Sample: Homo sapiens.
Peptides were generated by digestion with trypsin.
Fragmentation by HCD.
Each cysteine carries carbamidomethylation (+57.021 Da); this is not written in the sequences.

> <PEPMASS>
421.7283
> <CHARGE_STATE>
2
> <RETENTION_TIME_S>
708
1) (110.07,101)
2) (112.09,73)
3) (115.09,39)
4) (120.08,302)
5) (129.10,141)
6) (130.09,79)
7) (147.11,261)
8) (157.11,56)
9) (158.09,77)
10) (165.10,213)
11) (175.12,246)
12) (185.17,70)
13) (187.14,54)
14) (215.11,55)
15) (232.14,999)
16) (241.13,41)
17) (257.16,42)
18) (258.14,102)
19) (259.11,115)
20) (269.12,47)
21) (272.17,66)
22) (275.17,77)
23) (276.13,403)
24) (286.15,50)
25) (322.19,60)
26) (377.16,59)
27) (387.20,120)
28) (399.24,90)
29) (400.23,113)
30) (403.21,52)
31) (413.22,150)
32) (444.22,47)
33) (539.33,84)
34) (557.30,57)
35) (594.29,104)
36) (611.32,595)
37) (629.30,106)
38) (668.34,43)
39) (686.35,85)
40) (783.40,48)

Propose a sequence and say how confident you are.
RELPDGR (0.99)

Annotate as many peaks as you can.
immonium R-NH3: 112.09
y1-H2O: 157.11
y1-NH3: 158.09
y1: 175.12
y2-NH3: 215.11
y2: 232.14
b2-NH3: 269.12
b2: 286.15
b3: 399.24
parent-NH3²⁺: 413.22
y4: 444.22
y5: 557.30
b5-NH3: 594.29
b5: 611.32
b6: 668.34
y6: 686.35

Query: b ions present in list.
b2, b3, b5 and b6.

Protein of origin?
Titin (TTN, Q8WZ42), residues 26651 to 26657.

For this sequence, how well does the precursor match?
The computed m/z is 421.7276; the error is therefore +1.7 ppm.